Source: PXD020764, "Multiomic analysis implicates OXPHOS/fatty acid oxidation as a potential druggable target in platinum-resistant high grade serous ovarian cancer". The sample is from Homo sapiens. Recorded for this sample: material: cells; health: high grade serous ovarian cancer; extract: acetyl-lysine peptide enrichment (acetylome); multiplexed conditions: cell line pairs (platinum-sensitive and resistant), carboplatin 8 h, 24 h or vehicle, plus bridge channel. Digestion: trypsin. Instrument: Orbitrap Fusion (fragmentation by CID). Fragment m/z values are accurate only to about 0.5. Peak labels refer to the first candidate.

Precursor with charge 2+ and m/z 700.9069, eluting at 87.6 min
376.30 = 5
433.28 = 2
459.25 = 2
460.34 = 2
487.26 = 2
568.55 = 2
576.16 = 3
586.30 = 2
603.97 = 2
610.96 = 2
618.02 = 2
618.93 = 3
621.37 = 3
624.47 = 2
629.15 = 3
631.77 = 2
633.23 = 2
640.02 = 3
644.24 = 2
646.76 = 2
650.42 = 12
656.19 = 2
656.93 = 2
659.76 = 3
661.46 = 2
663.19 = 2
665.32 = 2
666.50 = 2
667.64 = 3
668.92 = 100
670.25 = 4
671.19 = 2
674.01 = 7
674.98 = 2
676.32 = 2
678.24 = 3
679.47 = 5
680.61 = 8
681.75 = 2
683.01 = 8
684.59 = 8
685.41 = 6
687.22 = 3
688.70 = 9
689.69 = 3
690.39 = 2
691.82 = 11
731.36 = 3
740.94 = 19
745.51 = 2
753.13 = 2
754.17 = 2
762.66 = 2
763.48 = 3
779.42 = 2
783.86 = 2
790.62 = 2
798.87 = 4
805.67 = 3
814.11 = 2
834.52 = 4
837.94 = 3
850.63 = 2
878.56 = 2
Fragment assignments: 376.30 = y1, 670.25 = y3, 731.36 = b5, 459.25 = a3, 691.82 = precursor-H2O(2+), 671.19 = y3 isotope
Possible peptides:
  [TMT6plex]-ASVMLFM[Oxidation]K[TMT6plex] (90%)
Modified residues: a TMT 6/10/11-plex tag on the N-terminus, oxidation on M7 and a TMT 6/10/11-plex tag on K8
Theoretical neutral mass: 1399.7973 Da
Mass error: +1.4 ppm
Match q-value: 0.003
Measured neutral mass: 1399.799 Da